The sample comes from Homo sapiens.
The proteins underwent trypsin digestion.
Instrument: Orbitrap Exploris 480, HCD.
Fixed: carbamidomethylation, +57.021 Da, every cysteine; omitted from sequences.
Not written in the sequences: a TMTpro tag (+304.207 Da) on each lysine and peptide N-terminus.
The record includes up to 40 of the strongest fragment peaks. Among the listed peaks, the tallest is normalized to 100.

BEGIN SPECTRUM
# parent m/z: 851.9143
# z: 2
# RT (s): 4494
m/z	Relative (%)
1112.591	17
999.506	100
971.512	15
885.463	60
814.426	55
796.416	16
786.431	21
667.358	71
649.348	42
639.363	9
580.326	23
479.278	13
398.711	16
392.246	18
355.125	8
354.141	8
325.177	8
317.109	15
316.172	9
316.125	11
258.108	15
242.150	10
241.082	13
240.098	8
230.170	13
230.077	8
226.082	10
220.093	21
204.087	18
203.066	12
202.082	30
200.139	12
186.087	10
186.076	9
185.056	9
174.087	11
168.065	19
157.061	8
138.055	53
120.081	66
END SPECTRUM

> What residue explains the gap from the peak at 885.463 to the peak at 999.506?
The step is 114.043; asparagine (N) has residue mass 114.043 and matches it.

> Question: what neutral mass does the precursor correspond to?
Multiplying (m/z − 1.00728) by 2 gives a neutral mass of 1701.814 Da.

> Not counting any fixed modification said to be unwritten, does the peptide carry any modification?
No reportable modification.

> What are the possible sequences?
SSTSFANIQENSN
P(correct): 0.99
Alternatives: nothing close

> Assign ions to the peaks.
999.51 is b7 | 667.36 is b4 | 120.08 is imm F | 885.46 is b6 | 814.43 is b5 | 649.35 is b4-H2O | 202.08 is y2-H2O | 580.33 is b3 | 786.43 is a5 | 220.09 is y2 | 392.25 is b1 | 1112.59 is b8 | 796.42 is b5-H2O | 258.11 is internal-QE | 971.51 is a7 | 317.11 is y3-NH3 | 479.28 is b2 | 203.07 is y2-NH3 | 316.13 is y3-H2O | 186.09 is internal-AN | 242.15 is internal-IQ | 639.36 is a4 | 240.10 is internal-QE-H2O